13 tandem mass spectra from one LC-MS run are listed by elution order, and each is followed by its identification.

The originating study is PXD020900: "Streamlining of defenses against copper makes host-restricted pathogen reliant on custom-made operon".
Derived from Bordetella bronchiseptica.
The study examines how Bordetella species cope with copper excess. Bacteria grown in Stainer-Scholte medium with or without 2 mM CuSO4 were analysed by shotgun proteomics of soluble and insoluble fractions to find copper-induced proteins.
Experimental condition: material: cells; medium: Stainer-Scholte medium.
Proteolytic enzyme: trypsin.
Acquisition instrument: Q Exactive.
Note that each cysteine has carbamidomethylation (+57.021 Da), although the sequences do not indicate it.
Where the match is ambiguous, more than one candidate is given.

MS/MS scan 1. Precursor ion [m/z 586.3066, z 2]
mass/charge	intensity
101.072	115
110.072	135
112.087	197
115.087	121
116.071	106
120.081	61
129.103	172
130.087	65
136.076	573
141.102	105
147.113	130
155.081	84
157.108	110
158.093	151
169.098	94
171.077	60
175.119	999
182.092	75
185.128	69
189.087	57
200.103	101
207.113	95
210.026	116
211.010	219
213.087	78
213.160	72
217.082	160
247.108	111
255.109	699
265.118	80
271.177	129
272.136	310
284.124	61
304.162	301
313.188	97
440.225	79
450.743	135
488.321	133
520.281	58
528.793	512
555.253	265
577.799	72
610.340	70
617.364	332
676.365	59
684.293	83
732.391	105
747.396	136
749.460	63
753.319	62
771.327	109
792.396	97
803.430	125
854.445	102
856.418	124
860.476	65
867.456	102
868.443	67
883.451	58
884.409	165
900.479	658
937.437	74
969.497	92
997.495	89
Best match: DRPADESLLR - 99%
Protein: Glutamine--tRNA ligase (glnS, Q7WGA6) | Organism: Bordetella bronchiseptica | Stretches of unproven order: none
Assignments: 112.087 immonium R-NH3 | 141.102 internal-PA-CO | 157.108 y1-H2O | 158.093 y1-NH3 | 169.098 internal-PA | 175.119 y1 | 189.087 internal-ES-CO | 217.082 internal-ES | 255.109 b2-NH3 | 271.177 y2-NH3 | 272.136 b2 | 284.124 internal-PAD | 440.225 b4 | 450.743 y8 2+ | 488.321 y4 | 520.281 y9-NH3 2+ | 528.793 y9 2+ | 555.253 b5 | 577.799 prec-NH3 2+ | 617.364 y5 | 684.293 b6 | 732.391 y6 | 753.319 b7-H2O | 771.327 b7 | 803.430 y7 | 856.418 a8 | 883.451 y8-NH3 | 884.409 b8 | 900.479 y8 | 969.497 a9 | 997.495 b9

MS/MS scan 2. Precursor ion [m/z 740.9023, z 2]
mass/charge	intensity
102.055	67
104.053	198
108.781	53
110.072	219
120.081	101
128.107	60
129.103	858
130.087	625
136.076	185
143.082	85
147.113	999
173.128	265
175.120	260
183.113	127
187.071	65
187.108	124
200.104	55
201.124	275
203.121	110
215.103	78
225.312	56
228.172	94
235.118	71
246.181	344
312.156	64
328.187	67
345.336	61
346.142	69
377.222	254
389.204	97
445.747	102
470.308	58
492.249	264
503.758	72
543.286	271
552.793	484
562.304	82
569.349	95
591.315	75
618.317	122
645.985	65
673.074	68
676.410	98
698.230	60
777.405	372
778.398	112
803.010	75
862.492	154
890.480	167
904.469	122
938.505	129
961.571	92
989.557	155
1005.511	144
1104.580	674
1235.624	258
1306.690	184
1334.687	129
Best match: VTEGRPHIVDMVK - 99%
Protein: Carbamoyl phosphate synthase large chain (carB, A0ABR4R870) | Organism: Bordetella bronchiseptica | Stretches of unproven order: V1-T2, E3-R5, P6-H7
Assignments: 102.055 immonium E | 104.053 immonium M | 110.072 immonium H | 129.103 y1-H2O | 130.087 y1-NH3 | 147.113 y1 | 173.128 a2 | 183.113 b2-H2O | 187.071 internal-EG | 187.108 internal-VD-CO | 201.124 b2 | 215.103 internal-VD | 228.172 y2-H2O | 235.118 internal-PH | 246.181 y2 | 312.156 b3-H2O | 328.187 internal-IVD | 346.142 internal-VDM | 377.222 y3 | 389.204 b7 2+ | 445.747 b8 2+ | 492.249 y4 | 543.286 b5 | 552.793 b10 2+ | 591.315 y5 | 618.317 b11 2+ | 777.405 b7 | 862.492 a8 | 890.480 b8 | 938.505 y8 | 989.557 b9 | 1104.580 b10 | 1235.624 b11 | 1306.690 a12 | 1334.687 b12

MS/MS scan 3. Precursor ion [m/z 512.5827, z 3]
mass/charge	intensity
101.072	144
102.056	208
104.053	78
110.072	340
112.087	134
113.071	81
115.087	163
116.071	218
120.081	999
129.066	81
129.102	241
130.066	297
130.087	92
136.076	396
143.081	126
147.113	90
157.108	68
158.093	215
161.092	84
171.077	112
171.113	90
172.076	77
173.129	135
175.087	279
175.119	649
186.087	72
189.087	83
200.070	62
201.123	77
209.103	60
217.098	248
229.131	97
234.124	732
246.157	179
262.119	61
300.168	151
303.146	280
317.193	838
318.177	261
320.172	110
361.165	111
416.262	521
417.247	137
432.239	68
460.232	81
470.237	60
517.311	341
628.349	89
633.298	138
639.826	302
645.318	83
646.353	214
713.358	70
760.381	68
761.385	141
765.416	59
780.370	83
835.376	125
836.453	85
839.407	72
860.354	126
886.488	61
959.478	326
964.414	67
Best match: RGM[+15.9949]VQGMDDIVGGGK - 90%
Protein: Elongation factor G 1 (fusA1, Q7WRC7) | Organism: Bordetella bronchiseptica | Stretches of unproven order: R1-M3, Q5-G6, D8-I10
Assignments: 101.072 immonium Q | 104.053 immonium M | 112.087 immonium R-NH3 | 129.102 y1-H2O | 130.087 y1-NH3 | 147.113 y1 | 300.168 y4-H2O | 318.177 y4 | 361.165 b3 | 417.247 y5 | 432.239 a4 | 460.232 b4 | 645.318 b6 | 760.381 y8

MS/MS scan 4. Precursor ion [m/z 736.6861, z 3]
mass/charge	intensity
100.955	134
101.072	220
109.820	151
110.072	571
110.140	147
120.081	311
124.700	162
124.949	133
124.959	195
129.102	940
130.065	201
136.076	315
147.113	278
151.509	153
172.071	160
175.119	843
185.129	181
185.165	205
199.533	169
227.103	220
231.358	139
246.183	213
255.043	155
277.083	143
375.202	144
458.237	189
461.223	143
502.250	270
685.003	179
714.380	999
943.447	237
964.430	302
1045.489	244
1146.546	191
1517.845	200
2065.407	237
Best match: KSVTTGEGGM[+15.9949]VTTNDPELAER - 90%
Protein: Spore coat polysaccharide biosynthesis protein SpsC (L490_4979, A0ABR4RGK5) | Organism: Bordetella bronchiseptica | Stretches of unproven order: K1-M10, V11-T13, N14-D15, P16-L18, A19-E20
Assignments: 175.119 y1 | 375.202 y3 | 714.380 y6 | 943.447 y8 | 964.430 b10 | 1045.489 b11-H2O | 1146.546 b12-H2O

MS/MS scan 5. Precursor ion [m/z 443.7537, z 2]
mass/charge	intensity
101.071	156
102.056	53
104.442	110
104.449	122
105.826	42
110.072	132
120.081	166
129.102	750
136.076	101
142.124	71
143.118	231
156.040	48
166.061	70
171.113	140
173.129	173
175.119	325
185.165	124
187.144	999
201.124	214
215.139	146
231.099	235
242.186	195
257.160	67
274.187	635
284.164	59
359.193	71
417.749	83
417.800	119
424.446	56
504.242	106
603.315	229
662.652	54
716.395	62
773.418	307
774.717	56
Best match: LGLVDDVR - 99%
Protein: tRNA uridine 5-carboxymethylaminomethyl modification enzyme MnmG (mnmG, Q7WRF1) | Organism: Bordetella bronchiseptica | Stretches of unproven order: none
Assignments: 143.118 a2 | 171.113 b2 | 175.119 y1 | 257.160 y2-NH3 | 274.187 y2 | 504.242 y4 | 603.315 y5 | 716.395 y6 | 773.418 y7

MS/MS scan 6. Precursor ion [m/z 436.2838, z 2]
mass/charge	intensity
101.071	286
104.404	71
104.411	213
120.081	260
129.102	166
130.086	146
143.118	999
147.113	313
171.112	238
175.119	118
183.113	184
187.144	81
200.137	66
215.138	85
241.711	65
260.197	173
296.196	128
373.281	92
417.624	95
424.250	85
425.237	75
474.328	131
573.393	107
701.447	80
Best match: GLQVTLLK - 99%
Protein: CTP synthase (pyrG, Q7WD72) | Organism: Bordetella bronchiseptica | Stretches of unproven order: G1-L2
Assignments: 101.071 immonium Q | 129.102 y1-H2O | 130.086 y1-NH3 | 143.118 a2 | 147.113 y1 | 171.112 b2 | 187.144 internal-TL-CO | 215.138 internal-TL | 260.197 y2 | 373.281 y3 | 474.328 y4 | 573.393 y5 | 701.447 y6

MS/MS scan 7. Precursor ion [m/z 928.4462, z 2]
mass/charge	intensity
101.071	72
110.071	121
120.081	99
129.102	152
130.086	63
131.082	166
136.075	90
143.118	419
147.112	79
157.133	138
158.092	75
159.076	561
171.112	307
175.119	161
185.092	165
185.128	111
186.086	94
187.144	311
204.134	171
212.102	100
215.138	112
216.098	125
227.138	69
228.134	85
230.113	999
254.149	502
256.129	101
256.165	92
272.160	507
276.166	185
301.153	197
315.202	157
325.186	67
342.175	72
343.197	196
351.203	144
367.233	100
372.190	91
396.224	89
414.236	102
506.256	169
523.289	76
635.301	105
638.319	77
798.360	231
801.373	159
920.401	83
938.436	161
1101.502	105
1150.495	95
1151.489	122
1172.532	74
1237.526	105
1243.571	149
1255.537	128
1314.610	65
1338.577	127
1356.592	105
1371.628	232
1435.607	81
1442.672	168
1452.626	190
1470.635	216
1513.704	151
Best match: SAAIAAGAAAYHYDATFGK - 90%
Protein: Probable cytosol aminopeptidase (pepA, Q7WD42) | Organism: Bordetella bronchiseptica | Stretches of unproven order: S1-A2, A15-T16
Assignments: 110.071 immonium H | 120.081 immonium F | 129.102 y1-H2O | 130.086 y1-NH3 | 131.082 a2 | 136.075 immonium Y | 147.112 y1 | 157.133 internal-AI-CO | 159.076 b2 | 185.128 internal-AI | 204.134 y2 | 212.102 b3-H2O | 230.113 b3 | 256.165 internal-AAI | 315.202 a4 | 325.186 b4-H2O | 343.197 b4 | 351.203 y3 | 396.224 b5-H2O | 414.236 b5 | 506.256 y5-NH3 | 523.289 y5 | 638.319 y6 | 801.373 y7 | 938.436 y8 | 1101.502 y9 | 1172.532 y10 | 1243.571 y11 | 1314.610 y12 | 1371.628 y13 | 1442.672 y14 | 1513.704 y15

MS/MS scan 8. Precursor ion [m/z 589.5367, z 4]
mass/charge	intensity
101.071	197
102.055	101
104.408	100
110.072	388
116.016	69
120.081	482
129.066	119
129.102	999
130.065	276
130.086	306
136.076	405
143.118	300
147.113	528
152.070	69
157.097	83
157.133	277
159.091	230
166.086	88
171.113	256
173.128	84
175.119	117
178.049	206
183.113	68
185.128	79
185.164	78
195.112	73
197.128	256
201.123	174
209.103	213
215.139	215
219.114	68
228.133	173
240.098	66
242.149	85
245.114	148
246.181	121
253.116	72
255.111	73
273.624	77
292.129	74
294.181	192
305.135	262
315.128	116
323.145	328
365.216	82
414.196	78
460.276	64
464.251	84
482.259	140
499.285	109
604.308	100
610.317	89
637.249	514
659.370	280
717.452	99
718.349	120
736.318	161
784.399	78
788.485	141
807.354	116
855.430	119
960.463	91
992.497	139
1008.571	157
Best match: HANPCGVAIGDGTLHAYQQAFK - 99%
Protein: Bifunctional purine biosynthesis protein PurH (purH, A0ABR4RB19) | Organism: Bordetella bronchiseptica | Stretches of unproven order: H1-A2, P4-G6, G10-L14, Y17-Q19
Assignments: 101.071 immonium Q | 110.072 immonium H | 120.081 immonium F | 129.102 y1-H2O | 130.086 y1-NH3 | 136.076 immonium Y | 147.113 y1 | 157.097 internal-GV | 157.133 internal-AI-CO | 183.113 y3 2+ | 185.128 internal-AI | 197.128 internal-TL-H2O | 209.103 b2 | 215.139 internal-TL | 219.114 internal-AF | 242.149 internal-AIG | 292.129 internal-YQ | 294.181 y2 | 305.135 b3-H2O | 323.145 b3 | 365.216 y3 | 604.308 y5-NH3 | 637.249 b6 | 718.349 y13 2+ | 736.318 b7 | 784.399 y6 | 807.354 b8 | 855.430 y7 | 992.497 y8
Likely co-fragmented peptide: VAGYAAVTVSLK (2+, m/z 589.84): 171.113 b2 | 228.133 b3 | 717.452 y7 | 788.485 y8 | 1008.571 y10

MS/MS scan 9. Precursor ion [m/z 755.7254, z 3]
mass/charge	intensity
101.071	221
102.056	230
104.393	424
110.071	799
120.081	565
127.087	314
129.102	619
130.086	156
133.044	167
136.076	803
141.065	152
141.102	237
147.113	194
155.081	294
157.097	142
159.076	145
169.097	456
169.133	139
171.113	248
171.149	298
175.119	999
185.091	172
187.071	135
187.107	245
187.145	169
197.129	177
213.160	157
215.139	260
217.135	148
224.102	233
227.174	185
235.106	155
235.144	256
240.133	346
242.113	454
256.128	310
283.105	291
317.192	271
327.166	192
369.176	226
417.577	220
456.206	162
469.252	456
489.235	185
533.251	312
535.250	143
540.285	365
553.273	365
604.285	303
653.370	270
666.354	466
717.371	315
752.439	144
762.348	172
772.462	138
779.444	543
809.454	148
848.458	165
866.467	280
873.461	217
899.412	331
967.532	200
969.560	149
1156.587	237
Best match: HGASTVLISPAAEGTGVIAGGPM[+15.9949]R - 90%
Protein: Small ribosomal subunit protein uS5 (rpsE, Q7WRA6) | Organism: Bordetella bronchiseptica | Stretches of unproven order: H1-V6, P10-T15, G16-V17, G20-M23
Assignments: 102.056 immonium E | 110.071 immonium H | 175.119 y1 | 240.133 internal-PAA | 256.128 internal-SPA | 327.166 internal-SPAA | 369.176 internal-PAAE | 469.252 y5-CH4SO | 533.251 y5 | 540.285 y6-CH4SO | 553.273 b6 | 604.285 y6 | 653.370 y7-CH4SO | 666.354 b7 | 717.371 y7 | 752.439 y8-CH4SO | 779.444 b8 | 848.458 b9-H2O | 866.467 b9 | 873.461 y9 | 967.532 y11-CH4SO

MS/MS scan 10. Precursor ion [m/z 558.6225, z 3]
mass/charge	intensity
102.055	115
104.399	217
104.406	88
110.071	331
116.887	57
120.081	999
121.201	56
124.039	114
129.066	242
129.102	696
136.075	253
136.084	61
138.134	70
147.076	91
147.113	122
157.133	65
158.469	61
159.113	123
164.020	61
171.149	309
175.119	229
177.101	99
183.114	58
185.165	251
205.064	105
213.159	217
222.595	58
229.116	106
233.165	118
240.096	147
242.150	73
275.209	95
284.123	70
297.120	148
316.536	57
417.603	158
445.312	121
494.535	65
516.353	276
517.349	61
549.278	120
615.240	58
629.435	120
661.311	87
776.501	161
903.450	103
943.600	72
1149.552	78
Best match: EQGM[+15.9949]SYSVFIAGLKK - 90%
Protein: Large ribosomal subunit protein bL20 (rplT, Q7WKR6) | Organism: Bordetella bronchiseptica | Stretches of unproven order: E1-V8, G12-L13
Assignments: 102.055 a1 | 120.081 immonium F | 129.102 y1-H2O | 136.075 immonium Y | 147.113 y1 | 240.096 b2-H2O | 242.150 internal-IAG | 275.209 y2 | 297.120 b3-H2O | 445.312 y4 | 516.353 y5 | 629.435 y6 | 776.501 y7

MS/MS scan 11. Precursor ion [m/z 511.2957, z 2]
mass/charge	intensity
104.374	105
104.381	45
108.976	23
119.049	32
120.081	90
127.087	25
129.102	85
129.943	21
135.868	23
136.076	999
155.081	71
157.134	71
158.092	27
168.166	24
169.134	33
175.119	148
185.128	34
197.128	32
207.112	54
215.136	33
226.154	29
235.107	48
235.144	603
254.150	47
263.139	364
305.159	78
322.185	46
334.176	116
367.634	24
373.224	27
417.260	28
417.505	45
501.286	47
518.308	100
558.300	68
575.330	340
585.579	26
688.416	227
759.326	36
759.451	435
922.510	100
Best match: VYAIGPVFR - 99%
Protein: Histidine--tRNA ligase (hisS, Q7WHN1) | Organism: Bordetella bronchiseptica | Stretches of unproven order: P6-V7
Assignments: 120.081 immonium F | 127.087 internal-GP-CO | 136.076 immonium Y | 155.081 internal-GP | 157.134 internal-AI-CO | 158.092 y1-NH3 | 169.134 internal-PV-CO | 175.119 y1 | 185.128 internal-AI | 197.128 internal-PV | 207.112 internal-YA-CO | 235.107 internal-YA | 235.144 a2 | 254.150 internal-GPV | 263.139 b2 | 305.159 y2-NH3 | 322.185 y2 | 334.176 b3 | 501.286 y4-NH3 | 518.308 y4 | 558.300 y5-NH3 | 575.330 y5 | 688.416 y6 | 759.451 y7 | 922.510 y8

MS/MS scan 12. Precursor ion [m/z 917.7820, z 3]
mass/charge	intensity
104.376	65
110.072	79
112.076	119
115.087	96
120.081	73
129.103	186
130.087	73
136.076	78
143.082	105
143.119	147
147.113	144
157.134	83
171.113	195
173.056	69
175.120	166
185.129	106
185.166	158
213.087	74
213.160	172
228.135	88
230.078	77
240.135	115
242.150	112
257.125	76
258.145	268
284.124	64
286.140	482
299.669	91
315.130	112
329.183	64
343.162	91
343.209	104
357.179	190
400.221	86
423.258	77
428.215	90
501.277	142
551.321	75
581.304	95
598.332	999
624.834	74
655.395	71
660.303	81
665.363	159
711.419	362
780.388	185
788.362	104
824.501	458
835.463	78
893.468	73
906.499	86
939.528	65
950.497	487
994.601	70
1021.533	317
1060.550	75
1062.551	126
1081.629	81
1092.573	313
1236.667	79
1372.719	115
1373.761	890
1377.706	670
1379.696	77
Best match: LAEM[+15.9949]AQQQPDAANGNDSGIILPPGATR - 90%
Protein: Protein-export protein SecB (secB, Q7WQN5) | Organism: Bordetella bronchiseptica | Stretches of unproven order: L1-A2, E3-Q6, Q8-D16, G18-I19, P23-T26
Assignments: 157.134 a2 | 175.120 y1 | 185.129 b2 | 240.135 internal-SGI-H2O | 257.125 internal-AAN | 258.145 internal-SGI | 284.124 internal-PDA | 299.669 y6 2+ | 501.277 y5 | 581.304 y6-NH3 | 598.332 y6 | 660.303 b6 | 711.419 y7 | 788.362 b7 | 824.501 y8 | 994.601 y10 | 1081.629 y11

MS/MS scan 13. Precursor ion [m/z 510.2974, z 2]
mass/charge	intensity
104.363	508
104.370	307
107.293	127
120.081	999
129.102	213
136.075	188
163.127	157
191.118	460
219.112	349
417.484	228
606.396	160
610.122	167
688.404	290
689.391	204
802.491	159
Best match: AFLLEIGTR - 90%
Protein: Uncharacterized protein (BB1205, A0A0H3LSD3) | Organism: Bordetella bronchiseptica | Stretches of unproven order: A1-F2, L4-R9
Assignments: 120.081 immonium F | 191.118 a2 | 219.112 b2 | 688.404 y6